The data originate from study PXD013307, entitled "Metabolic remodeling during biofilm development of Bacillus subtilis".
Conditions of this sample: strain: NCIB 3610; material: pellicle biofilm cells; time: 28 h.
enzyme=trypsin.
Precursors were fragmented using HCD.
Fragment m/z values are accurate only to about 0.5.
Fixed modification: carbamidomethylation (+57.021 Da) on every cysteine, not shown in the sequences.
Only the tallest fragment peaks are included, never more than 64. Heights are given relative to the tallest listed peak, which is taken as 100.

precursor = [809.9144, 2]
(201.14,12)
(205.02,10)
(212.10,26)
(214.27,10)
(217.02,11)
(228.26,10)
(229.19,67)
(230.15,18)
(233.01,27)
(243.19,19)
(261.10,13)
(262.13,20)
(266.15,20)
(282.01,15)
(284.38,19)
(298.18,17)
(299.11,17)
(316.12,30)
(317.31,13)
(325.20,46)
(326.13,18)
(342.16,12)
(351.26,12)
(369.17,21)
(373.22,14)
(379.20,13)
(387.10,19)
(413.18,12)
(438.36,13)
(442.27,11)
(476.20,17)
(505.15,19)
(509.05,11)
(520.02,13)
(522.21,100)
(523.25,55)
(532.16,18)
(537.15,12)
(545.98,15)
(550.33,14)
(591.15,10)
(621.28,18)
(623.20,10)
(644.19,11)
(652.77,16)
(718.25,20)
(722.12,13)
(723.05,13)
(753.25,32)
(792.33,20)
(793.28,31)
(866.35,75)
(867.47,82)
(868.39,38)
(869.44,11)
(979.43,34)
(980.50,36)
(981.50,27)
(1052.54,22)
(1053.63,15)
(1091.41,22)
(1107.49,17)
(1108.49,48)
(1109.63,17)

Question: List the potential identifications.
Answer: NNSPVQLGSTVPYSR
Posterior probability: 99%

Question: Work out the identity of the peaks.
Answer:
* 201.14 = a2
* 212.10 = b2-NH3
* 229.19 = b2
* 262.13 = y2
* 316.12 = b3
* 413.18 = b4
* 505.15 = y4-NH3
* 522.21 = y4
* 621.28 = y5
* 623.20 = b6-NH3
* 753.25 = b7
* 792.33 = b8-H2O or y7-NH3
* 866.35 = y8
* 979.43 = y9
* 980.50 = b10-H2O
* 981.50 = b10-H2O isotope
* 1107.49 = y10

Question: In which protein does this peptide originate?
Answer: Plipastatin synthase subunit B (ppsB, P39846), residues 171 to 185.

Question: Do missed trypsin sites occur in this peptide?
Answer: Zero missed sites.